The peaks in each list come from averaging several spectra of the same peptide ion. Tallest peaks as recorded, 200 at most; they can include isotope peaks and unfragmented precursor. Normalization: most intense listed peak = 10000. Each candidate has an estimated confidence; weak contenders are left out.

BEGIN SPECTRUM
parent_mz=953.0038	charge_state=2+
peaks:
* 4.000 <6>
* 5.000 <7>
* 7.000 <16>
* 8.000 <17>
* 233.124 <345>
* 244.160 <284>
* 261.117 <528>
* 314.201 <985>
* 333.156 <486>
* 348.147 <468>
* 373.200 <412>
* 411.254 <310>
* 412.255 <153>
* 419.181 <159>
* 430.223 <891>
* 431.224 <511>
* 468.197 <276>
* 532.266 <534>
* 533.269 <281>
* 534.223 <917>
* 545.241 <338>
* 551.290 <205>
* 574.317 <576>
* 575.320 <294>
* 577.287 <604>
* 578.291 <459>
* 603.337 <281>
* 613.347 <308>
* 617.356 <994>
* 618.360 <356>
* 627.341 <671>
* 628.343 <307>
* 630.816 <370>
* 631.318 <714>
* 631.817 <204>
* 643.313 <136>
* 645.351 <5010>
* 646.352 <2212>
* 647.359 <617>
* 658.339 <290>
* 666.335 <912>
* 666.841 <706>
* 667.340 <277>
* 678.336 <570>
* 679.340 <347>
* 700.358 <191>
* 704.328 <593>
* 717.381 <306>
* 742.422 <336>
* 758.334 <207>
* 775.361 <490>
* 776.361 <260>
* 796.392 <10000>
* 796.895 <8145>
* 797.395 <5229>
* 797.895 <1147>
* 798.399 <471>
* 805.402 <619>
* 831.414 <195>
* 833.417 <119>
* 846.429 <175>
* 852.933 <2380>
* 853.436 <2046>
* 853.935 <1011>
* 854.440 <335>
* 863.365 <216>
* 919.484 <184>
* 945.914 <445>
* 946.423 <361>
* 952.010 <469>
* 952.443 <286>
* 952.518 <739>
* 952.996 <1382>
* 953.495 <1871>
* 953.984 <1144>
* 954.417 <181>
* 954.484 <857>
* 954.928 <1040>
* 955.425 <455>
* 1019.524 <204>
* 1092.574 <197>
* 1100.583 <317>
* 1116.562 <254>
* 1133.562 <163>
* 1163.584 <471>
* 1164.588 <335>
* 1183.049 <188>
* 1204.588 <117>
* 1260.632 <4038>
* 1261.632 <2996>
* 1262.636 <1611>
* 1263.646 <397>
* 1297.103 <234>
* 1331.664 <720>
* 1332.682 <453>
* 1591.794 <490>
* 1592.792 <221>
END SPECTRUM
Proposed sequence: SLLPYAPGSTIFLDGEPK 99%
Mods: none
Theoretical neutral mass: 1903.9931 Da
Bond coverage: 13 of 17
Order not fixed by the main ion series: S1-L2, G8-S9, T10-I11, P17-K18
Matched peaks: [(796.392, "y15++"), (796.895, "y15++ M+1"), (797.395, "y15++ M+2"), (645.351, "b6"), (1260.632, "y12"), (1261.632, "y12 M+1"), (852.933, "y16++"), (646.352, "b6 M+1"), (853.436, "y16++ M+1"), (953.495, "parent++ M+1"), (1262.636, "y12 M+2"), (952.996, "parent++"), (797.895, "y15++ M+3"), (953.984, "parent++ M+2"), (853.935, "y16++ M+2"), (617.356, "a6"), (314.201, "b3"), (666.335, "y13++"), (430.223, "y4"), (954.484, "parent++ M+3"), (1331.664, "y13"), (666.841, "y13++ M+1"), (627.341, "b6-H2O"), (805.402, "y7"), (647.359, "b6 M+2"), (574.317, "b5"), (261.117, "internal PY"), (431.224, "y4 M+1"), (1591.794, "y15"), (1163.584, "y11"), (1332.682, "y13 M+1"), (373.200, "y3"), (1263.646, "y12 M+3"), (630.816, "y12++"), (618.360, "a6 M+1"), (233.124, "internal PY-CO"), (545.241, "y5"), (854.440, "y16++ M+3"), (1164.588, "y11 M+1"), (1100.583, "b11"), (411.254, "b4"), (628.343, "b6-H2O M+1"), (575.320, "b5 M+1"), (658.339, "y6"), (244.160, "y2"), (667.340, "y13++ M+2"), (1592.792, "y15 M+1"), (1019.524, "y9"), (412.255, "b4 M+1")]

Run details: Organism of origin: Zea mays. Fragmentation used: CID.